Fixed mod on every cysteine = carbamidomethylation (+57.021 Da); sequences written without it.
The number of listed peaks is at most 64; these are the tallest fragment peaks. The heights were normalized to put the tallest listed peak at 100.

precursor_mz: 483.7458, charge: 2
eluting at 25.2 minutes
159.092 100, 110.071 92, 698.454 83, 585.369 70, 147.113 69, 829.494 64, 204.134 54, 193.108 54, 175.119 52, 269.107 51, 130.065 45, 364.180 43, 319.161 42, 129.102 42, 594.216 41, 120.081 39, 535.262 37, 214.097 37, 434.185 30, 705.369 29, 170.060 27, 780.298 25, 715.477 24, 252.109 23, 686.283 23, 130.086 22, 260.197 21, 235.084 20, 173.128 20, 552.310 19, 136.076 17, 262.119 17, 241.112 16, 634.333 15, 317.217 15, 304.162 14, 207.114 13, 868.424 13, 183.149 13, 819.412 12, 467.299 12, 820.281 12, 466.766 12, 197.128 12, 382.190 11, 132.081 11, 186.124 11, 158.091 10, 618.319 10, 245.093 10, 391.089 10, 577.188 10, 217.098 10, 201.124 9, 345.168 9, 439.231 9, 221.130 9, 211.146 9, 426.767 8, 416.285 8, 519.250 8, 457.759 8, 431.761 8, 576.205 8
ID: FNAVCLSR
Estimated confidence: 0.90
Chemical formula: C41H67N13O12S
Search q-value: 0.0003
Source protein: Agrin (AGRN, A0A3Q1LTY7)
Protein positions: 403-410
Organism: Bos taurus
Explained peaks:
159.092 100 (none), 110.071 92 (none), 698.454 83 (none), 585.369 70 (none), 147.113 69 (none), 829.494 64 (none), 204.134 54 (none), 193.108 54 (none), 175.119 52 (y1), 269.107 51 (none), 130.065 45 (none), 364.180 43 (none), 319.161 42 (none), 129.102 42 (none), 594.216 41 (none), 120.081 39 (imm(F)), 535.262 37 (y4), 214.097 37 (none), 434.185 30 (none), 705.369 29 (y6), 170.060 27 (none), 780.298 25 (none), 715.477 24 (none), 252.109 23 (none), 686.283 23 (none), 130.086 22 (none), 260.197 21 (none), 235.084 20 (none), 173.128 20 (none), 552.310 19 (none), 136.076 17 (none), 262.119 17 (b2), 241.112 16 (none), 634.333 15 (y5), 317.217 15 (none), 304.162 14 (none), 207.114 13 (none), 868.424 13 (none), 183.149 13 (none), 819.412 12 (y7), 467.299 12 (none), 820.281 12 (none), 466.766 12 (none), 197.128 12 (none), 382.190 11 (none), 132.081 11 (none), 186.124 11 (none), 158.091 10 (y1-NH3), 618.319 10 (none), 245.093 10 (b2-NH3), 391.089 10 (none), 577.188 10 (none), 217.098 10 (none), 201.124 9 (none), 345.168 9 (none), 439.231 9 (none), 221.130 9 (none), 211.146 9 (none), 426.767 8 (none), 416.285 8 (none), 519.250 8 (none), 457.759 8 (none), 431.761 8 (none), 576.205 8 (none)
Likely also present: HMLPTVLR, charge 2, m/z 483.78; its peaks: b2 269.11, b3 382.19, y5 585.37, y6 698.45, y7 829.49

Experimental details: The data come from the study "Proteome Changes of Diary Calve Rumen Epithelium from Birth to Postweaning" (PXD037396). The sample was sourced from Bos taurus. The study follows how the rumen epithelium of dairy calves changes in protein make-up from birth to after weaning. Male Holstein calves were sampled at day 0, 30, 60 and 90 of age, five per age. Their rumen epithelium was profiled by label-free shotgun proteomics. Digestion enzyme: trypsin. For these measurements the instrument was Q Exactive HF and fragmentation was done by HCD.